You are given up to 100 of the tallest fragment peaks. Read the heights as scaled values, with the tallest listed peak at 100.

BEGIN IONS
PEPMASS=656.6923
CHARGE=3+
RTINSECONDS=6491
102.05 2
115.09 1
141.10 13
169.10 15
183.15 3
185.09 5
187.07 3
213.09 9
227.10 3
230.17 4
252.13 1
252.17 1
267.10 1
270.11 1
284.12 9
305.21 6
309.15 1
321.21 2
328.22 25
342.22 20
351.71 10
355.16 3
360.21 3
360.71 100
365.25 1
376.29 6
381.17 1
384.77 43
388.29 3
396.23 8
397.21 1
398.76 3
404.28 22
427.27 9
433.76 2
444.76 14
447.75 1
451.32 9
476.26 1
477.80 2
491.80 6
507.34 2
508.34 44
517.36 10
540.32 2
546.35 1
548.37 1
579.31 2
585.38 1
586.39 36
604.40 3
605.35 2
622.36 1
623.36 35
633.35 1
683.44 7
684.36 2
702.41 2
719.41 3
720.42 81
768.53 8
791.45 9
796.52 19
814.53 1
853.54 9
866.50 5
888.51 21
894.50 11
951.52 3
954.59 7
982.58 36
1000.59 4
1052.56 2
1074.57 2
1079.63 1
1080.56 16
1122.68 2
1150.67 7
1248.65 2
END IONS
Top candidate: (tmtpro)-VLS(ph)PIGEPAPDGK(tmtpro) (confidence 99%)
Modified residues: a TMTpro tag on the N-terminus, phosphorylation on S3 and a TMTpro tag on K13; Theoretical neutral mass: 1967.0626 Da; Precursor mass error: -3.8 ppm; Backbone bonds with an ion: 11 of 12; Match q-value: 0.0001; Neutral mass: 1967.055 Da; Residues the ladder does not order: P4-I5
Interpreted peaks:
y1+: 451.32
y2+: 508.34
y3+: 623.36
y4+: 720.42
y4++: 360.71
y5+: 791.45
y5++: 396.23
y6+: 888.51
y6++: 444.76
y8+: 1074.57
b1+: 404.28
b2+: 517.36
b3+: 684.36
b5+: 894.50
b6+: 951.52
b7+: 1080.56
b9+: 1248.65
y3-H2O+: 605.35
y4-H2O+: 702.41
y4-H2O++: 351.71
b3-H3PO4+: 586.39
b4-H3PO4+: 683.44
b5-H3PO4+: 796.52
b6-H3PO4+: 853.54
b7-H3PO4+: 982.58
b8-H3PO4+: 1079.63
b9-H3PO4+: 1150.67
a1+: 376.29
a5+: 866.50
a7+: 1052.56
int. PA-CO: 141.10
int. PA: 169.10
int. PD-CO: 185.09
int. GE: 187.07
int. PD: 213.09
int. EP: 227.10
int. PDG: 270.11
int. GEP: 284.12
int. GEPA: 355.16
int. PAPD: 381.17
int. PIGE: 397.21
Imm-E: 102.05
whole tag: 305.21

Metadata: The sample: fraction: 7. Enzymatic digestion was performed using trypsin. Method used for fragmentation: HCD.